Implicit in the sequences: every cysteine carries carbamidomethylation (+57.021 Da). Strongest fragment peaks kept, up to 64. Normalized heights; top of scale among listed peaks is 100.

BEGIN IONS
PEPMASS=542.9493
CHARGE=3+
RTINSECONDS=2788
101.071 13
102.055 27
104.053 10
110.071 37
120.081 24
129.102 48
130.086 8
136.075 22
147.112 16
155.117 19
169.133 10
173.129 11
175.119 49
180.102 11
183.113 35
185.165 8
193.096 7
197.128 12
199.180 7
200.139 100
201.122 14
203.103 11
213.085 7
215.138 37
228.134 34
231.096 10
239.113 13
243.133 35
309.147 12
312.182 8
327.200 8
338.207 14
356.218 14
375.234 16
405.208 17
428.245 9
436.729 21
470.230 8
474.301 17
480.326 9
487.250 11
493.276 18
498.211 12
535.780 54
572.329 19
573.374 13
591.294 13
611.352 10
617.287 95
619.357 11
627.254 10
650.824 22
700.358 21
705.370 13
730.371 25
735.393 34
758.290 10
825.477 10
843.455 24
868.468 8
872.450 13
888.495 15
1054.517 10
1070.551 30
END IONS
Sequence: NLVTEPTHYFIHR [99%]
Modified residues: none; Calculated mass: 1625.8314 Da; Intensity explained: 50%; From protein: Fibrous sheath-interacting protein 2 (FSIP2, Q5CZC0); Protein positions: 6780-6792; Species: Homo sapiens; Order not shown by the fragments: N1-L2, F10-H12
Assignments: E immonium at 102.06, H immonium at 110.07, F immonium at 120.08, Y immonium at 136.08, int VT-CO at 173.13, y1 at 175.12, int VT-H2O at 183.11, a2 at 200.14, int VT at 201.12, int TE-CO at 203.10, int TE-H2O at 213.09, b2 at 228.13, int TE at 231.10, int TH at 239.11, b3 at 327.20, b4 at 428.25, y6++ at 436.73, y7++ at 487.25, y8++ at 535.78, y4 at 572.33, y9-H2O++ at 591.29, y10++ at 650.82, y11++ at 700.36, y5 at 735.39, y6 at 872.45, y8 at 1070.55

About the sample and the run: Material from Homo sapiens was analysed. Sample details: material: ejaculated spermatozoa. The proteins were cleaved with trypsin. The data were collected using HCD fragmentation.